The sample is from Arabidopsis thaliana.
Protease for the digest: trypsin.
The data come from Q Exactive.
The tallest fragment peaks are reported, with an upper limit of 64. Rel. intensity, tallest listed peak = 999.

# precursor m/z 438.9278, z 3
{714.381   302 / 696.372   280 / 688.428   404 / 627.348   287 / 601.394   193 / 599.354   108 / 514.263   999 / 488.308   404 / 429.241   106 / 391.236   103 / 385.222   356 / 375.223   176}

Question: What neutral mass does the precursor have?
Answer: Using (m/z − 1.00728) × 3, the mass is 1313.762 Da.

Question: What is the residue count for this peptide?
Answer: Its length is 11 residues.

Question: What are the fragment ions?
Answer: 375.223 is y3, 488.308 is y4, 601.394 is y5, 688.428 is y6, 385.222 is b3, 514.263 is b4, 627.348 is b5, 714.381 is b6, 696.372 is b6-H2O, 599.354 is a5

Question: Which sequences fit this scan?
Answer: RLDELSIIDLK - confident

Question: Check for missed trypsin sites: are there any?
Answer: 1 altogether: after R1.

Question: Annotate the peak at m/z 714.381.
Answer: The ion observed at m/z 714.381 is b6. It represents the first 6 residues (RLDELS), charge 1+.

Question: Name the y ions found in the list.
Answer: y3, y4, y5 and y6.

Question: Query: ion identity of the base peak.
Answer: m/z 514.263 = b4; the first 4 residues (RLDE), charge 1+.